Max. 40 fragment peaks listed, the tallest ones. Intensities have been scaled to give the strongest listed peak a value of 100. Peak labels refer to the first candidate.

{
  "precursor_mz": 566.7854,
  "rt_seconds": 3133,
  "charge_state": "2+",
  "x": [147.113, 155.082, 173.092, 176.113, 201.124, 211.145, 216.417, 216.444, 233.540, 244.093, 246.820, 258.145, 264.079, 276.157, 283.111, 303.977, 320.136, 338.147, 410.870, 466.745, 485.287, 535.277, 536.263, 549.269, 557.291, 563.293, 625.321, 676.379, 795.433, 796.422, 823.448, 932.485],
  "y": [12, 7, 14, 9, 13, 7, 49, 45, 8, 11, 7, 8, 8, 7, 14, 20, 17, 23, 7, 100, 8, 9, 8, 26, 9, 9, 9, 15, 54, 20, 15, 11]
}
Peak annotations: 147.113 y1 +K; 276.157 y2 +E; 625.321 y5 +TFT; 795.433 y7 +GL; 932.485 y8 +H; 466.745 y8 2+; 338.147 b3 +AEH; 258.145 y2-H2O; 320.136 b3-H2O; 173.092 a2
Proposed peptide: AEHGLTFTEK (very strong)
Modified residues: none | Calculated mass: 1131.5560 Da | Mass error: +0.2 ppm | Intensity explained: 44% | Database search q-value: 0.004 | Protein's organism: Danio rerio | Cleavage: one end was not made by the enzyme | Order not fixed by the main ion series: A1-E2, G4-L5, T6-T8

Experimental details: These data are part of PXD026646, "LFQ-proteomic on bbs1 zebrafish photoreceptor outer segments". Species of origin: Danio rerio. The sample: material: photoreceptor outer segments (retina); genotype: bbs1 knockout; time: adult, 5 months; extract: sucrose gradient enriched outer segments. Digestion enzyme: trypsin. Instrument: Q Exactive HF (fragmentation by HCD).